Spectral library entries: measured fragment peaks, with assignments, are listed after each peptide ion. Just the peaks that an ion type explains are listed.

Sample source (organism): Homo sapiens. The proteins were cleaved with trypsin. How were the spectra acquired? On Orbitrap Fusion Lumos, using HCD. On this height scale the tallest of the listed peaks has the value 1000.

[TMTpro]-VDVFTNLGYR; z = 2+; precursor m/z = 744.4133
```text
120.08,89 (Imm-F)
136.08,90 (Imm-Y)
175.12,253 (y1)
305.21,177 (whole tag)
376.29,97 (a1)
404.28,205 (b1)
519.31,360 (b2)
618.38,194 (b3)
765.45,172 (b4)
866.50,87 (b5)
870.45,161 (y7)
969.51,1000 (y8)
980.54,201 (b6)
1084.54,392 (y9)
1150.64,105 (b8)
```
P(correct): 99%

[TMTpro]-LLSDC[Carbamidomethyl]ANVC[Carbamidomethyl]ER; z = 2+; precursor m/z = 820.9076
```text
175.12,208 (y1)
305.21,195 (whole tag)
390.30,172 (a1)
418.30,429 (b1)
447.17,112 (y3-17)
531.38,220 (b2)
733.44,282 (b4)
811.90,88 (prec-18^2)
893.47,86 (b5)
908.37,1000 (y7)
964.51,93 (b6)
1023.40,114 (y8)
1078.55,251 (b7)
1110.43,387 (y9)
1177.62,113 (b8)
1223.52,507 (y10)
```
P(correct): 99%